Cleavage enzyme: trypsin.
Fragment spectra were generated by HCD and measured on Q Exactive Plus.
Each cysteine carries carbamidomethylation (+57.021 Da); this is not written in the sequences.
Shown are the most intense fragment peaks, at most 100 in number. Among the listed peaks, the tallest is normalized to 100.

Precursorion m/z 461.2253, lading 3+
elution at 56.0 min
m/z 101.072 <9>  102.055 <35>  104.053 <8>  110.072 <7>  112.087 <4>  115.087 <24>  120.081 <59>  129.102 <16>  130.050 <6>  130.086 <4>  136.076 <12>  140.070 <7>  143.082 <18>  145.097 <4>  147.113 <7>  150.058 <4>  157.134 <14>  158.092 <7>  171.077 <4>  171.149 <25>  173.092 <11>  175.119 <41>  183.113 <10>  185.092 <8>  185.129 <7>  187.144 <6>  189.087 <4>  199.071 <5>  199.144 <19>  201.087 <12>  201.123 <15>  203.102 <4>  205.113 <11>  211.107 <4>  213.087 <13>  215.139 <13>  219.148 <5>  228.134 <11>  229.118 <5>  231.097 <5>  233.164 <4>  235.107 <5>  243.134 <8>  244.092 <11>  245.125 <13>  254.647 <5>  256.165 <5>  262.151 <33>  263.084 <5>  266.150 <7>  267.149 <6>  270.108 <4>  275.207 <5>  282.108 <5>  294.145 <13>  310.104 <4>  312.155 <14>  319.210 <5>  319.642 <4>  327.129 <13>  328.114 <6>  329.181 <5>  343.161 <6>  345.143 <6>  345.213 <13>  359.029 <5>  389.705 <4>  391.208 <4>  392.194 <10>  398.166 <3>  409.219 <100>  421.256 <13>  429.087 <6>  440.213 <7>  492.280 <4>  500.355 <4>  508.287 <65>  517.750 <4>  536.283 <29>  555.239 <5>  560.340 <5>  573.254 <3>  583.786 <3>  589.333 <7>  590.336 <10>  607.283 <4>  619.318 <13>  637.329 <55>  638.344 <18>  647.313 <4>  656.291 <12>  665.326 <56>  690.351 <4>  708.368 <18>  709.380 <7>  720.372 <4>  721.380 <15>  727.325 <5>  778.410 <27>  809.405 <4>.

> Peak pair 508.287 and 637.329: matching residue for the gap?
Delta = 129.042; match: glutamate (E) (residue mass 129.043).

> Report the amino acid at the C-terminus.
It is arginine (R).

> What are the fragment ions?
- y1, 175.12
- y2, 262.15
- y3, 409.22
- y3++, 205.11
- y4, 508.29
- y4++, 254.65
- y5, 637.33
- y6, 708.37
- b2, 231.10
- b5, 573.25
- y1-NH3, 158.09
- y2-NH3, 245.13
- y3-H2O, 391.21
- y3-NH3, 392.19
- y5-H2O, 619.32
- y6-H2O, 690.35
- y9-H2O++, 517.75
- b2-H2O, 213.09
- b3-H2O, 312.16
- b4-H2O, 440.21
- b5-H2O, 555.24
- b6-H2O, 656.29
- b7-H2O, 727.33
- a1, 102.06
- a2, 203.10
- internal-TA-CO, 145.10
- internal-TA, 173.09
- internal-TV-H2O, 183.11
- internal-AE, 201.09
- internal-TV, 201.12
- internal-EV-H2O, 211.11
- internal-VQ, 228.13
- internal-EV, 229.12
- internal-FS, 235.11
- internal-QD, 244.09
- internal-QDT-H2O, 327.13
- internal-TVQ, 329.18
- internal-VQD, 343.16
- internal-QDT, 345.14
- imm Q, 101.07
- imm R-NH3, 112.09
- imm F, 120.08

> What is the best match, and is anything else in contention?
{"ETVQDTAEVFSR": "confident, 99%"}
Looks chimeric with: VVMPFPTK, 2+, precursor 459.76. Ions: y1 147.11, b2 199.14, y3 345.21, y4 492.28, y5 589.33, y6 720.37